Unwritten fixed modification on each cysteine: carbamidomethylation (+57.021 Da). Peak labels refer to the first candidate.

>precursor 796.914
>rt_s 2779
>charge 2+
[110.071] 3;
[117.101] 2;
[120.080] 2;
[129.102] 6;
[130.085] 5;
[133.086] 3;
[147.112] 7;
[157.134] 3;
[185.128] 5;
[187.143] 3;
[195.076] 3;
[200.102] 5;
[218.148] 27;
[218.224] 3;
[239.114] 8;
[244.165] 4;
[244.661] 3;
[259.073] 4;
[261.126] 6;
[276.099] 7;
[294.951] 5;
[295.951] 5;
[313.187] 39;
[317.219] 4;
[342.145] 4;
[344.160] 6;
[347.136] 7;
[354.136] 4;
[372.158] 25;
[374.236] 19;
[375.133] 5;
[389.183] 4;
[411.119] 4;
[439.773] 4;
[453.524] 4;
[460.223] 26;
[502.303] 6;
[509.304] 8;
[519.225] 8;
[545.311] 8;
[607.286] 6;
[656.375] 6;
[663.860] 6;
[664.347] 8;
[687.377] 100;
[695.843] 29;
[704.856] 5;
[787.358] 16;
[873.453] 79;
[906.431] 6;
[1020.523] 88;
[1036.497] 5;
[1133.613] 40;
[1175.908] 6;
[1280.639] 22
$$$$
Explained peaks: [(687.38, "y7"), (1020.52, "y9"), (873.45, "y8"), (1133.61, "y10"), (313.19, "b3"), (218.15, "y2"), (460.22, "b4"), (1280.64, "y11"), (374.24, "y4"), (509.30, "b5-CH4SO"), (347.14, "AQM(+15.99) internal"), (276.10, "QM(+15.99) internal"), (147.11, "y1"), (261.13, "M(+15.99)L internal"), (129.10, "y1-H2O"), (656.38, "b6-CH4SO"), (502.30, "y5"), (185.13, "b2"), (704.86, "y12++"), (200.10, "AQ internal"), (130.09, "y1-NH3"), (317.22, "y3"), (389.18, "QM(+15.99)L internal"), (157.13, "a2"), (120.08, "imm(F)")]
Ranked matches:
- LAQM(+15.99)LFWGQQGVAK (confident, 99%)
Calculated mass: 1591.8181 Da
Intensity explained: 73%
Backbone bonds with an ion: 11 of 13
Protein match: Protein sel-1 homolog 3 (SEL1L3, Q68CR1)
Location: 695-708
Protein's organism: Homo sapiens
Measured neutral mass: 1591.813 Da
Order not shown by the fragments: L1-A2, G8-Q9

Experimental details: Species of origin: Homo sapiens. Digestion enzyme: trypsin. Ions fragmented via HCD.